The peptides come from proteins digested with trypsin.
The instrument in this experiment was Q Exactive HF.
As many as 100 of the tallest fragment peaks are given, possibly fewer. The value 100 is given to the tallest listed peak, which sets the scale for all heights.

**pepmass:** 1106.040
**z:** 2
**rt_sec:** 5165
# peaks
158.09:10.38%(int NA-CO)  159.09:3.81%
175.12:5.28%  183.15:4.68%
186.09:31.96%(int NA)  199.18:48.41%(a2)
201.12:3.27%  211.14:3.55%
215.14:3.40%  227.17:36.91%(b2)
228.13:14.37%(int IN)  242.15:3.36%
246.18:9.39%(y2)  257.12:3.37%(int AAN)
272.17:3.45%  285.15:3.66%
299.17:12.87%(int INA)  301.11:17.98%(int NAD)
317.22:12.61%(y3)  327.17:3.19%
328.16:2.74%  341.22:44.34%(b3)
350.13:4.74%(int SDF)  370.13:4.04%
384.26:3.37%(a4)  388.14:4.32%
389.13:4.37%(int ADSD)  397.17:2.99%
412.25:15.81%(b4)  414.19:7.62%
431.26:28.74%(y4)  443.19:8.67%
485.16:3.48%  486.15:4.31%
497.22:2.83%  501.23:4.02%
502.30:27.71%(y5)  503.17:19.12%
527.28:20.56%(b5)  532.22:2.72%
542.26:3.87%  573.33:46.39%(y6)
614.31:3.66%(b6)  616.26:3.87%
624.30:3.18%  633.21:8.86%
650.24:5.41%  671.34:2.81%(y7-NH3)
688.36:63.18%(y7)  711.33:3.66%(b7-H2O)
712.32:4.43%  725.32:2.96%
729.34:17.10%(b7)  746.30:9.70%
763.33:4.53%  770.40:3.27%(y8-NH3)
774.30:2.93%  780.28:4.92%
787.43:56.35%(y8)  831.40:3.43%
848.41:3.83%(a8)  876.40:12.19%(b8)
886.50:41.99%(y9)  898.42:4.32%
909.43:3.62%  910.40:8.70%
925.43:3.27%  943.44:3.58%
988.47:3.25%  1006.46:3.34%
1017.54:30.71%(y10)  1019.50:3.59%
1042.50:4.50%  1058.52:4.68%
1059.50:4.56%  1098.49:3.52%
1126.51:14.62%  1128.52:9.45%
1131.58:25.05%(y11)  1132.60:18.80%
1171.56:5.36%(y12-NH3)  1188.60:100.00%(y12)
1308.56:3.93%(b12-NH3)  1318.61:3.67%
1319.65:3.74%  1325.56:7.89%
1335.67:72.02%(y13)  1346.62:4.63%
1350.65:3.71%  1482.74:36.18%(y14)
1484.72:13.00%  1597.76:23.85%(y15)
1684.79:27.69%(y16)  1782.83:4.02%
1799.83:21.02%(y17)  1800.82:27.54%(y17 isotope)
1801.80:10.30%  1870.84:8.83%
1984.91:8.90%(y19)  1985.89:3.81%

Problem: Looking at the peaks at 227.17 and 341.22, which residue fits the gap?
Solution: Here the gap is 114.05, a match for asparagine (N) with its residue mass of 114.04.

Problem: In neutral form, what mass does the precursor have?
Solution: Applying (m/z − 1.00728) × 2 yields 2210.065 Da.

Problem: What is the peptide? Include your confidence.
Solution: IINADSDFFGNMVVDAANAVK
Confidence: near certain, 99%